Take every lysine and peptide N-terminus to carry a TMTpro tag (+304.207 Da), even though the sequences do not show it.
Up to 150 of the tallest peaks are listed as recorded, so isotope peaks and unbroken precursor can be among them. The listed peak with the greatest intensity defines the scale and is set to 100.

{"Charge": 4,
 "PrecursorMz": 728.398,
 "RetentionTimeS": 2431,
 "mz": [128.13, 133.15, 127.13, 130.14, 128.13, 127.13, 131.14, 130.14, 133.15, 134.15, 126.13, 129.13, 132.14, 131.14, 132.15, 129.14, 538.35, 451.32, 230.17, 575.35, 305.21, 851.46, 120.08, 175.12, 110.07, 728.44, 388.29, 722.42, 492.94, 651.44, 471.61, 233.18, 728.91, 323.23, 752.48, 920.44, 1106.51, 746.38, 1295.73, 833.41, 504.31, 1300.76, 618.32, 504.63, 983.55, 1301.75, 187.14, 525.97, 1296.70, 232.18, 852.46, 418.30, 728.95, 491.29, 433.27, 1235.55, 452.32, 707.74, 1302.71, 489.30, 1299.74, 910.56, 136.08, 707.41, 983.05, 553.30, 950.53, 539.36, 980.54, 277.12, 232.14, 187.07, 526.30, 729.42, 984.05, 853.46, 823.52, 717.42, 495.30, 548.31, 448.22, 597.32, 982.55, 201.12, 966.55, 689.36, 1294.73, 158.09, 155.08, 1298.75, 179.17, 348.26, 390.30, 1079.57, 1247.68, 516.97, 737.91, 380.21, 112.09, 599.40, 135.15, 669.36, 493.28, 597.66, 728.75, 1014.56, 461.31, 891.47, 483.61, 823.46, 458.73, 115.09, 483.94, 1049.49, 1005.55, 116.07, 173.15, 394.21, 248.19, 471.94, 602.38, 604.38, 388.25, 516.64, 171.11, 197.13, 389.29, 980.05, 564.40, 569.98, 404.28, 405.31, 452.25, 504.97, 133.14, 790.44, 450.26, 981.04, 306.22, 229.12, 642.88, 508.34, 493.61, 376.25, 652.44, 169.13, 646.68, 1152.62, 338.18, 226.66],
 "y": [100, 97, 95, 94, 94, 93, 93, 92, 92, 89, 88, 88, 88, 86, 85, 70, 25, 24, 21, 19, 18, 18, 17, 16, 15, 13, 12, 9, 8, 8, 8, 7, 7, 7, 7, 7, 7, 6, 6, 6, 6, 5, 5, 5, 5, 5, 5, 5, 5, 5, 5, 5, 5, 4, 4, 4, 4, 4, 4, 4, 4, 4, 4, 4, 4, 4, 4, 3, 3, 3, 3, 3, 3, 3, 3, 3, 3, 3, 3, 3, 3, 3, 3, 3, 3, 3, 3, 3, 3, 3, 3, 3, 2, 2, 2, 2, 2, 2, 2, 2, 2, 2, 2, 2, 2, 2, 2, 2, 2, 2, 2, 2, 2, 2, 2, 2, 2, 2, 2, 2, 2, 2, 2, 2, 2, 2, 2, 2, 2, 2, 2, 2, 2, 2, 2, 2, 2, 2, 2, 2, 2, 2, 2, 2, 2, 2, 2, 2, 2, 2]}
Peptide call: M[Oxidation]TPHEKQVM[Oxidation]MFSATLSK, possible, 50%; else M[Oxidation]TPHEKQVMM[Oxidation]FSATLSK, possible, 45%
The fragments leave the site open.
Protein's organism: Homo sapiens; Neutral mass: 2909.563 Da
Identified fragments, assuming the first: [(110.07, "imm. H"), (120.08, "imm. F"), (126.13, "tag reporter"), (127.13, "tag reporter"), (127.13, "tag reporter"), (128.13, "tag reporter"), (128.13, "tag reporter"), (129.13, "tag reporter"), (129.14, "tag reporter"), (130.14, "tag reporter"), (130.14, "tag reporter"), (131.14, "tag reporter"), (131.14, "tag reporter"), (132.14, "tag reporter"), (132.15, "tag reporter"), (133.14, "tag reporter"), (133.15, "tag reporter"), (133.15, "tag reporter"), (134.15, "tag reporter"), (135.15, "tag reporter"), (305.21, "intact tag"), (306.22, "intact tag iso1"), (394.21, "b4++"), (450.26, "b6+++"), (451.32, "y1+"), (452.25, "b1+"), (452.32, "y1+ iso1"), (458.73, "b5++"), (489.30, "b2-CH4SO+"), (492.94, "b7+++"), (493.28, "b7+++ iso1"), (493.61, "b7+++ iso2"), (525.97, "b8+++"), (526.30, "b8+++ iso1"), (538.35, "y2+"), (539.36, "y2+ iso1"), (553.30, "b2+"), (651.44, "y3+"), (652.44, "y3+ iso1"), (752.48, "y4+"), (823.52, "y5+"), (910.56, "y6+")]

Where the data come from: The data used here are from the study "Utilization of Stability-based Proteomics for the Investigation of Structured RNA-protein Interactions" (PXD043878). The biological source of the sample is Homo sapiens. Conditions of this sample: strain: LNCaP; material: nuclear lysate. Protease for the digest: trypsin. Fragment spectra were generated by HCD and measured on Orbitrap Exploris 480.